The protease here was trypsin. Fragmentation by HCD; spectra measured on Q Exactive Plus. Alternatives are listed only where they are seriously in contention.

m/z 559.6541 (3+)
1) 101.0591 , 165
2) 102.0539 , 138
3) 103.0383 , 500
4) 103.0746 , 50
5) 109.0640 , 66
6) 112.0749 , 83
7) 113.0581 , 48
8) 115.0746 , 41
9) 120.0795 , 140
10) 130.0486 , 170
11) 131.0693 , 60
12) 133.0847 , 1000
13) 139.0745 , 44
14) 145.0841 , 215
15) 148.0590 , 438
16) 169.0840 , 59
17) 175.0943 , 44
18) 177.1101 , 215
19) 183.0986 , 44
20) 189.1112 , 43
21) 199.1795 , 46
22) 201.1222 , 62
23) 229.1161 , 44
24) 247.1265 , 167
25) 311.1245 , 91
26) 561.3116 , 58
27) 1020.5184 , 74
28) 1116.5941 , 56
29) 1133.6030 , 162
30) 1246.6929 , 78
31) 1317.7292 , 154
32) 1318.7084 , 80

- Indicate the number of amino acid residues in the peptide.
  The peptide is 15 residues long.

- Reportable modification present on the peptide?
  No, none to report.

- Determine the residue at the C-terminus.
  Residue: glutamate (E).

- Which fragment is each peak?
  102.0539: a1, 130.0486: y1-H2O, 148.0590: y1, 201.1222: a2, 229.1161: b2, 247.1265: y2, 1020.5184: b9, 1133.6030: b10, 1246.6929: b11, 1317.7292: b12

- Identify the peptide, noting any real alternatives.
  EVLILAEHDILAIVE [0.99]

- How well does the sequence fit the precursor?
  m/z (calc) = 559.6538; error = +0.5 ppm.

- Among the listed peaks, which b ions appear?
  b2, b9, b10, b11 and b12.

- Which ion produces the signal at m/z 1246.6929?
  m/z 1246.6929 = b11; the first 11 residues (EVLILAEHDIL), charge 1+.

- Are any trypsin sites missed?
  No missed sites.